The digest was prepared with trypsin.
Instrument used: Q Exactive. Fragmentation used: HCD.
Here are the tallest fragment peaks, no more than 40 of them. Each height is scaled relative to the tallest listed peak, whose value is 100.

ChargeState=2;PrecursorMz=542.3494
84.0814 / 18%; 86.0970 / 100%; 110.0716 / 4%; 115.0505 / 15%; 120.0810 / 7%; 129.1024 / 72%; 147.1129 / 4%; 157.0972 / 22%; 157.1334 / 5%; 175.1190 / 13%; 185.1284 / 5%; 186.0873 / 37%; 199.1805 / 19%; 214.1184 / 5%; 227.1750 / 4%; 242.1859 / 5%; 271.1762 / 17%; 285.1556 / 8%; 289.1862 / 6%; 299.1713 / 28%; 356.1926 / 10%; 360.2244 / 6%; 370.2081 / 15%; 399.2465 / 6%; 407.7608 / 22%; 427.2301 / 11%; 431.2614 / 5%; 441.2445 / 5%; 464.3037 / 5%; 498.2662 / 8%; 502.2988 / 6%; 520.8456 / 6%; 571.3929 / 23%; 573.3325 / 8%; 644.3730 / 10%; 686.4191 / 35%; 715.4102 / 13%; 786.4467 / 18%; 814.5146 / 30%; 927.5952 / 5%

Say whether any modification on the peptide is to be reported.
Yes. To report: carbamylation on the N-terminus.

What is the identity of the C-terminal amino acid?
R (arginine).

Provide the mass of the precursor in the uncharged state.
That works out to 1082.684 Da: (m/z − 1.00728) × 2.

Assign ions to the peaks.
* 175.1190 = y1 +R
* 571.3929 = y5
* 686.4191 = y6 +D
* 814.5146 = y7 +K
* 407.7608 = y7 2+
* 927.5952 = y8 +I
* 464.3037 = y8 2+
* 157.0972 = b1 +[Carbamyl]-L
* 271.1762 = y2-NH3
* 399.2465 = y7-NH3 2+
* 129.1024 = a1
* 242.1859 = a2
* 199.1805 = internal-LI-CO
* 227.1750 = internal-LI
* 84.0814 = imm K-NH3
* 86.0970 = imm L/I

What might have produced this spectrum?
[Carbamyl]-LIKDGLIIR
Est. probability: 0.90